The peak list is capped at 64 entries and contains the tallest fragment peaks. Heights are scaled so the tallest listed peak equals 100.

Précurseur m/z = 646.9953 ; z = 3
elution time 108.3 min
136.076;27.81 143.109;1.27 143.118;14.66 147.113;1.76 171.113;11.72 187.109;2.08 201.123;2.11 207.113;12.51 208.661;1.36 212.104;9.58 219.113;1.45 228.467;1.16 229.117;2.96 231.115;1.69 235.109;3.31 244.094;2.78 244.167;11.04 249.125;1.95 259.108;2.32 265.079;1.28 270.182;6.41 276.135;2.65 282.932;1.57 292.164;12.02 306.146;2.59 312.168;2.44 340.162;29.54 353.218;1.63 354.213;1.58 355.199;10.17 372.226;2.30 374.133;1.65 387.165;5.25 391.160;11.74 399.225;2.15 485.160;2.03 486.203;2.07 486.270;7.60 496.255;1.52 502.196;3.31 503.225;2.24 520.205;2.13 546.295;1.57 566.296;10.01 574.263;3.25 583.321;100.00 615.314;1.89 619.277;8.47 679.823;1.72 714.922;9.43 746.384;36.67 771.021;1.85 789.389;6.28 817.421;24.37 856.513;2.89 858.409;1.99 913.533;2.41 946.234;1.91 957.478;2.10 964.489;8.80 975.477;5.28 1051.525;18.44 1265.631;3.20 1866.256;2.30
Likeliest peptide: GLVEFQDVSFAYPNQPK
Match confidence: 0.99
Modified residues: none | Elemental formula: C90H131N21O27 | Calculated monoisotopic mass: 1937.9523 Da | Error: +6.0 ppm | Cleavages seen: 15 of 16 | From protein: Antigen peptide transporter 1 (Tap1, P21958) | Protein positions: 477-493 | Precursor neutral mass: 1937.964 Da
Fragment ions: y1 147.113 | y2 244.167 | y3 372.226 | y4 486.270 | y5 583.321 | y5^2 292.164 | y6 746.384 | y7 817.421 | y8 964.489 | y9 1051.525 | y11 1265.631 | b2 171.113 | b3 270.182 | b4 399.225 | b5 546.295 | b7 789.389 | b9 975.477 | y3-H2O 354.213 | y3-NH3 355.199 | y5-NH3 566.296 | b9-H2O 957.478 | a2 143.118 | int VS 187.109 | int VE-CO 201.123 | int SF-CO 207.113 | int PN 212.104 | int FA 219.113 | int VE 229.117 | int SF 235.109 | int QD 244.094 | int FQ 276.135 | int SFA 306.146 | int PNQ 340.162 | int FQD 391.160 | int YPNQ 503.225 | int EFQD 520.205 | imm(Y) 136.076

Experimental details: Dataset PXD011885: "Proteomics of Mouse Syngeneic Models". Source organism: Mus musculus. Sample details: strain: EL4; tumor type: T cell lymphoma; extract: membrane-enriched fraction. Cleaved with trypsin. Run on Q Exactive, fragmented with HCD.